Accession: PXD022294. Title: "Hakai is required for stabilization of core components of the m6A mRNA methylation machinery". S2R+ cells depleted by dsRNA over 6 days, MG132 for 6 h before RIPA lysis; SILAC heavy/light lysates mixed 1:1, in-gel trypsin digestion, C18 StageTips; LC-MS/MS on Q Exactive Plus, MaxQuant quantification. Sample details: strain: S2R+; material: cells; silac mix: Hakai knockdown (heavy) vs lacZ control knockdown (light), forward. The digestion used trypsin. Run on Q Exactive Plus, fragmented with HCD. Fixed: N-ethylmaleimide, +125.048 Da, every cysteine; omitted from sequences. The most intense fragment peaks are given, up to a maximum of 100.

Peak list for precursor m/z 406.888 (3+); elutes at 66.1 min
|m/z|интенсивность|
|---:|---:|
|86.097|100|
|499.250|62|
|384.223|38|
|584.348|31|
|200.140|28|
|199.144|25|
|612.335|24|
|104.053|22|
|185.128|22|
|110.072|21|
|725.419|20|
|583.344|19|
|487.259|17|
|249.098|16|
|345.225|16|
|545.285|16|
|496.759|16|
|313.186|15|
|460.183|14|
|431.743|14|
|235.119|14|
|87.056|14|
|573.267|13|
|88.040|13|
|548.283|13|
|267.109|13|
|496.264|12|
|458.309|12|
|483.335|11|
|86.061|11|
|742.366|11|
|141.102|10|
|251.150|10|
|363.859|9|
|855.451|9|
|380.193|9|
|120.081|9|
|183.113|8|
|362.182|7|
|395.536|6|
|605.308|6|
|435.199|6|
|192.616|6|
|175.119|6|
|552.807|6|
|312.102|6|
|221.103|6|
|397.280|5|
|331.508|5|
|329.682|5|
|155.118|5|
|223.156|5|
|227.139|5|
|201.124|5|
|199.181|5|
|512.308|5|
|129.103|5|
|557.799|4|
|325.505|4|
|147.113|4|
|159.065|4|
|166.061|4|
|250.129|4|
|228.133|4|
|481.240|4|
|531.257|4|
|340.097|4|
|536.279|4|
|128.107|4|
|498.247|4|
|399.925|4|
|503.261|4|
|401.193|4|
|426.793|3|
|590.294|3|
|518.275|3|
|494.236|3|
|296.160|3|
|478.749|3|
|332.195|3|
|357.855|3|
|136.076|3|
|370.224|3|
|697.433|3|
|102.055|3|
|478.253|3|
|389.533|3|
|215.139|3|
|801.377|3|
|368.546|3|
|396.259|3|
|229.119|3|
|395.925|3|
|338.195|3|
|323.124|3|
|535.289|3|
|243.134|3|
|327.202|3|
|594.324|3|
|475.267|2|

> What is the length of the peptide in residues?
10 residues long.

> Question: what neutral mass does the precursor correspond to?
Subtract 1.00728 from the m/z and multiply the result by 3: 1217.642 Da.

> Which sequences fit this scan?
NLEHLLDAQR(+10.01)
Reliability: 99%

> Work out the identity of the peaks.
| m/z | ion |
|---|---|
| 86.10 | imm. L/I |
| 499.25 | y4 |
| 384.22 | y3 |
| 200.14 | a2 |
| 612.34 | y5 |
| 185.13 | y1 |
| 110.07 | imm. H |
| 725.42 | y6 |
| 487.26 | y8-H2O(2+) |
| 249.10 | internal EH-H2O |
| 313.19 | y2 |
| 431.74 | y7(2+) |
| 87.06 | a1 |
| 88.04 | imm. D |
| 267.11 | internal EH |
| 496.26 | y8(2+) |
| 251.15 | internal HL |
| 380.19 | internal LEH |
| 362.18 | internal LEH-H2O |
| 192.62 | y3(2+) |
| 552.81 | y9(2+) |
| 223.16 | internal HL-CO |
| 201.12 | internal LD-CO |
| 250.13 | y4(2+) |
| 228.13 | b2 |
| 481.24 | y4-H2O |
| 590.29 | b5-NH3 |
| 494.24 | b4 |
| 296.16 | y2-NH3 |
| 102.06 | imm. E |
| 215.14 | internal LE-CO |
| 229.12 | internal LD |
| 243.13 | internal LE |
| 594.32 | y5-H2O |

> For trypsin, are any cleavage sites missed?
No missed cleavages.

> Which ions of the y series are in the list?
y1, y2, y3, y4, y5, y6, y7, y8 and y9.

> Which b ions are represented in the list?
b2 and b4.